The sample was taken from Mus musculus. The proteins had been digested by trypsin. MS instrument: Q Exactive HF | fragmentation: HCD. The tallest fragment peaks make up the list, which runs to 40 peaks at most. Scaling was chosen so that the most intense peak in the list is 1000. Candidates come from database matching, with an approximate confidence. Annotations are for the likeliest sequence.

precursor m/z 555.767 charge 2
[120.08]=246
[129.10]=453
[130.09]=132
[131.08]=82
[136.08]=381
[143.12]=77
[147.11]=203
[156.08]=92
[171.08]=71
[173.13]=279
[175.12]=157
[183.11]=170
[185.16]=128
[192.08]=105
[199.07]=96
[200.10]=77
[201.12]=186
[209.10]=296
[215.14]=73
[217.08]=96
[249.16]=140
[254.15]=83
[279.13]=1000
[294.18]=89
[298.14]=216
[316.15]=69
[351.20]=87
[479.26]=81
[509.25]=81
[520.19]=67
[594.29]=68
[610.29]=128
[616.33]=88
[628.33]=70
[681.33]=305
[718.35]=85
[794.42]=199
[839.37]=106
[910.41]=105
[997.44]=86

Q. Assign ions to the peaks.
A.
y1 +K: 147.11
y2 +F: 294.18
y3 +G: 351.20
y4 +Q: 479.26
y5 +D: 594.29
y7 +NM: 839.37
y8 +A: 910.41
y9 +S: 997.44
b2 +LS: 201.12
y1-H2O: 129.10
y1-NH3: 130.09
b2-H2O: 183.11
b3-H2O: 254.15
a2: 173.13
immonium F: 120.08

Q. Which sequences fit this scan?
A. LSANMDQGFK - 99%